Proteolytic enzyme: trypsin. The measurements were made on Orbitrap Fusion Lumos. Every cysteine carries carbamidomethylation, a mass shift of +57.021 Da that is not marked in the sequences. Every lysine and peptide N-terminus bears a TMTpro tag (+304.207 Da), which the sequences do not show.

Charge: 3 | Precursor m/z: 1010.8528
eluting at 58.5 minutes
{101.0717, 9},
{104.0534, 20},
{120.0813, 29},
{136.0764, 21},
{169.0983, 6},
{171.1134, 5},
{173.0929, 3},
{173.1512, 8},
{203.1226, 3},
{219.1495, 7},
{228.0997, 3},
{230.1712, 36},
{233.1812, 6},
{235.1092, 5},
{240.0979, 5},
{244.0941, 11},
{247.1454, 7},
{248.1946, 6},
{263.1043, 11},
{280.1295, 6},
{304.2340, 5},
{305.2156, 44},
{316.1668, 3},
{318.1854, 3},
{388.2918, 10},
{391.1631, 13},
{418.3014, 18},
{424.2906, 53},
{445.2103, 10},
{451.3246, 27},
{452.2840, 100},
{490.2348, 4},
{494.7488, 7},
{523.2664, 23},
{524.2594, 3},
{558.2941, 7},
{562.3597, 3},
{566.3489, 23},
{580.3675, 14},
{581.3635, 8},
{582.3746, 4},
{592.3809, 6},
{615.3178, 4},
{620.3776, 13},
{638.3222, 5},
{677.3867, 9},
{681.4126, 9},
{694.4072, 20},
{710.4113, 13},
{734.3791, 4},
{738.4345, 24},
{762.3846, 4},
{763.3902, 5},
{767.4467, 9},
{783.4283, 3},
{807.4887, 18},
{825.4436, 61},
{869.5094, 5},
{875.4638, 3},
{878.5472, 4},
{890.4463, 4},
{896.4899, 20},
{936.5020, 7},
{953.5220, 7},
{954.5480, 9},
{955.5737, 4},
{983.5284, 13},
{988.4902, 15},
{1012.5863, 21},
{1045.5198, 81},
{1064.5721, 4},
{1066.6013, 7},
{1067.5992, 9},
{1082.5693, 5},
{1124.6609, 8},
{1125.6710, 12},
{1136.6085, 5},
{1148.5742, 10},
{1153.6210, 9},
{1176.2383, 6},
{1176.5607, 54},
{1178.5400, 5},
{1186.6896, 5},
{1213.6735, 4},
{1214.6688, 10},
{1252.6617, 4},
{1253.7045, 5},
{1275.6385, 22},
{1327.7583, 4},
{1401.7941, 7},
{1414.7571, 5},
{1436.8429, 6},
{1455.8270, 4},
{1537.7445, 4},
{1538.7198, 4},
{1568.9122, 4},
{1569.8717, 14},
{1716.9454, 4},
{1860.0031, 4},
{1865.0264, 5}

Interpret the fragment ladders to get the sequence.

Precursor m/z = 1010.8528, charge = 3+, neutral mass = 3029.537 Da.

Take water plus a proton (19.018) as the start and read the y series from the C-terminus:
y1 451.3246: +432.3068 = K(+304.21)
y2 580.3675: +129.0429 = E
y3 681.4126: +101.0451 = T
y4 738.4345: +57.0219 = G
y6 953.5220: +215.0875 = a gap consistent with N + T, or Q + S
y7 1082.5693: +129.0473 = E
y8 1153.6210: +71.0517 = A
Last y ion to whole peptide (MH+): 1876.92 = a stretch of undetermined residues

In the b series, reading runs from the N-terminus and begins at a proton (1.007):
b1 418.3014: +417.2941 = L/I with the terminal +304.21
b2 581.3635: +163.0621 = Y
b3 710.4113: +129.0478 = E
b4 825.4436: +115.0323 = D
b5 988.4902: +163.0466 = Y
b6 1045.5198: +57.0296 = G
b7 1176.5607: +131.0409 = M
b8 1275.6385: +99.0778 = V
b10 1537.7445: +262.1060 = a gap consistent with D + F

Joining the ladders at b 1537.7445 and y 1153.6210: 340.19 = a stretch of undetermined residues

Result: LYEDYGMV[262.1060][340.19]AE[215.0875]GTEK, incomplete where a mass is shown. L is written for L/I.

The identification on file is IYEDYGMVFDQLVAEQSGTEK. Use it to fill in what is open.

The gap of 262.1060 is FD, calculated 262.095.
The gap of 340.19 is QLV, calculated 340.211.
The gap of 215.0875 is QS, calculated 215.091.
The peptide's calculated mass is 3029.519 Da.

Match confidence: 0.99
Annotated peaks:
- y1, 451.3246
- y2, 580.3675
- y3, 681.4126
- y4, 738.4345
- y6, 953.5220
- y7, 1082.5693
- y8, 1153.6210
- y9, 1252.6617
- b1, 418.3014
- b2, 581.3635
- b3, 710.4113
- b4, 825.4436
- b5, 988.4902
- b6, 1045.5198
- b7, 1176.5607
- b8, 1275.6385
- b10, 1537.7445
- y2-H2O, 562.3597
- y6-NH3, 936.5020
- y7-H2O, 1064.5721
- a7, 1148.5742
- FDQ internal, 391.1631
- VFDQ internal, 490.2348
- Imm-Q, 101.0717
- Imm-M, 104.0534
- Imm-F, 120.0813
- Imm-Y, 136.0764
- intact tag, 305.2156